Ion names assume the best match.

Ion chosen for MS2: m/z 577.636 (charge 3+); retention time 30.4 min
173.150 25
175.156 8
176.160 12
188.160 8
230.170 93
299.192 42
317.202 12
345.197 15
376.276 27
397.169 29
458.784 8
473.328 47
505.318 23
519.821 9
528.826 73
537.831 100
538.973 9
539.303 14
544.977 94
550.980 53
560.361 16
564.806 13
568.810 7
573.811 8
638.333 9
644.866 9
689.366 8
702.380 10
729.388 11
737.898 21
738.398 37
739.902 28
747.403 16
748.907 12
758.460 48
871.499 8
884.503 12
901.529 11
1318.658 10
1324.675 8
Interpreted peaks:
230.170 → cleaved tag
317.202 → a1
345.197 → b1
376.276 → y1
505.318 → y2
544.977 → precursor-H3PO4^3
564.806 → b6-H3PO4^2
644.866 → y7-H3PO4^2
689.366 → y4-H3PO4
Assignment: (+229.16)-DK(+229.16)NQS(+79.97)DEK(+229.16), high
Monoisotopic mass: 1729.8856 Da
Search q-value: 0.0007
Organism: Plasmodium falciparum
Observed mass: 1729.886 Da
Order not fixed by the main ion series: K2-D6

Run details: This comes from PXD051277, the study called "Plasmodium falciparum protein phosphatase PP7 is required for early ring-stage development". The biological material was derived from Plasmodium falciparum 3D7. Digest: trypsin. How were the spectra acquired? On Orbitrap Eclipse, using HCD.